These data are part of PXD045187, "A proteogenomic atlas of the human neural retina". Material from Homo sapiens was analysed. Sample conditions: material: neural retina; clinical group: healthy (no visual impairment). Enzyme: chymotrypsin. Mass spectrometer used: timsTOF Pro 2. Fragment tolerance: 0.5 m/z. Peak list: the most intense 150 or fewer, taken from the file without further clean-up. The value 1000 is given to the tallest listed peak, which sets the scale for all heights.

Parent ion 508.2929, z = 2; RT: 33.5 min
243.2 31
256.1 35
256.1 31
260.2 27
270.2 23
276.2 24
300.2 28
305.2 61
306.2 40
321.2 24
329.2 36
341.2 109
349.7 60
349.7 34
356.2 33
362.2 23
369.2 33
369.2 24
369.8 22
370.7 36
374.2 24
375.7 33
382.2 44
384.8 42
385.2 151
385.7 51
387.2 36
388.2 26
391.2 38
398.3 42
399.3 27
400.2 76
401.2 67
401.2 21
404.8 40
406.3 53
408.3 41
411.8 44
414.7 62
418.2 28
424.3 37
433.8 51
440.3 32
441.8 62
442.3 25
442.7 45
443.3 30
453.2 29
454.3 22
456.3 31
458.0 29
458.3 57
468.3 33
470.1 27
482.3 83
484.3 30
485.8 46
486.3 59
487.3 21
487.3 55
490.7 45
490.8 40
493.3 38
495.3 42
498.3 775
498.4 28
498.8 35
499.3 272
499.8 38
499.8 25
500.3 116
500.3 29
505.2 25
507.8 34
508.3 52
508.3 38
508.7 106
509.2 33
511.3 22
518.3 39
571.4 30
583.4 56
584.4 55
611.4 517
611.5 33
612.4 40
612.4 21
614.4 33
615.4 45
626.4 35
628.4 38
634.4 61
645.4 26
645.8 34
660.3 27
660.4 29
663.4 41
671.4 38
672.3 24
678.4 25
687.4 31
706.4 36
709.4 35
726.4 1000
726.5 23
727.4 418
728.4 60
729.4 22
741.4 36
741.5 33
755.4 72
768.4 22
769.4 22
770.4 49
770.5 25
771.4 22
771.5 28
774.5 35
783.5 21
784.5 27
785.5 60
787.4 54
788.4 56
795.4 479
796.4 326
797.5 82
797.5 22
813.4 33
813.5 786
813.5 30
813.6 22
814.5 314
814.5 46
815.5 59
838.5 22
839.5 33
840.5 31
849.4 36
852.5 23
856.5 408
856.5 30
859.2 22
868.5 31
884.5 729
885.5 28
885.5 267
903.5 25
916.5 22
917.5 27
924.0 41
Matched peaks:
y5 518.3
b2 270.2
b3 385.2
b4 498.3
b5 611.4
b6 726.4
b7 813.5
b8 884.5
b6-NH3 709.4
b7-H2O 795.4
b8 13C 885.5
Best hit: RIDILDSAL - 0.99
Monoisotopic mass: 1014.5710 Da; Precursor mass error: +0.3 ppm; Intensity explained: 39%; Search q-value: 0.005; Protein match: 26S proteasome regulatory subunit 8 (PSMC5, P62195); Position in protein: 297-305; Taxon: Homo sapiens; Order not shown by the fragments: R1-I2